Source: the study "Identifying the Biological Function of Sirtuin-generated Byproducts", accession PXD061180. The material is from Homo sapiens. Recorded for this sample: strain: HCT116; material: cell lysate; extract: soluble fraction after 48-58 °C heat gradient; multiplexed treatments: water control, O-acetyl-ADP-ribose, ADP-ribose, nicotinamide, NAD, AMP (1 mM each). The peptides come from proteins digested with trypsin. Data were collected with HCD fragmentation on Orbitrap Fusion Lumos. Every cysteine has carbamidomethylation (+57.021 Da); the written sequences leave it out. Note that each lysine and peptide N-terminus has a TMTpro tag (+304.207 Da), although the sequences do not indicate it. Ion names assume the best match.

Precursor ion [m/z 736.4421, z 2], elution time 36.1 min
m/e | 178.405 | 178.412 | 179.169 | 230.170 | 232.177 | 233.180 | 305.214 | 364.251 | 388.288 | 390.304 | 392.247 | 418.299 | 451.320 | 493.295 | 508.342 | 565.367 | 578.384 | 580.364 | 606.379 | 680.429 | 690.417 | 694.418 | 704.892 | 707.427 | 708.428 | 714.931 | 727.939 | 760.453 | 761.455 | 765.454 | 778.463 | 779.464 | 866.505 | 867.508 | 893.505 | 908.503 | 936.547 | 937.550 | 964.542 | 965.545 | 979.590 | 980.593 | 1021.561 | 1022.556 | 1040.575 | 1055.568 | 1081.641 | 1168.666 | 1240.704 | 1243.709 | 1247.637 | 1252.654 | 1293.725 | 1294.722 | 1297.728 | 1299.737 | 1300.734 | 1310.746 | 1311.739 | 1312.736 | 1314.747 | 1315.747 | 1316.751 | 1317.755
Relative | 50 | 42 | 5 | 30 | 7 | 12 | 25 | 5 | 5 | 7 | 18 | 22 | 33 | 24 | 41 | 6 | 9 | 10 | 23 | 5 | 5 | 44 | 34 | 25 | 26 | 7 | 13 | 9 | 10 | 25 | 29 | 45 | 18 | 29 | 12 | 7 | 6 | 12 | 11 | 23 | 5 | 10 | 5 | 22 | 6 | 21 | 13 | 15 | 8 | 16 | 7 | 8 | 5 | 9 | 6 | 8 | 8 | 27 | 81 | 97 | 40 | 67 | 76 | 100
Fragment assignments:
451.320 → y(1)+
508.342 → y(2)+
694.418 → y(3)+
765.454 → y(4)+
866.505 → y(5)+
979.590 → y(6)+
392.247 → b(1)+
493.295 → b(2)+
606.379 → b(3)+
707.427 → b(4)+
778.463 → b(5)+
964.542 → b(6)+
1021.561 → b(7)+
760.453 → b(5)-H2O+
364.251 → a(1)+
578.384 → a(3)+
936.547 → a(6)+
305.214 → intact tag
Rank 1: STITAWGK (prob. 99%)
Modified residues: only the fixed ones | Monoisotopic mass: 1470.8692 Da | Cleavages seen: 7 of 7 | From protein: Nicotinamide phosphoribosyltransferase (NAMPT, P43490) | Location: 248-255 | Observed mass: 1470.870 Da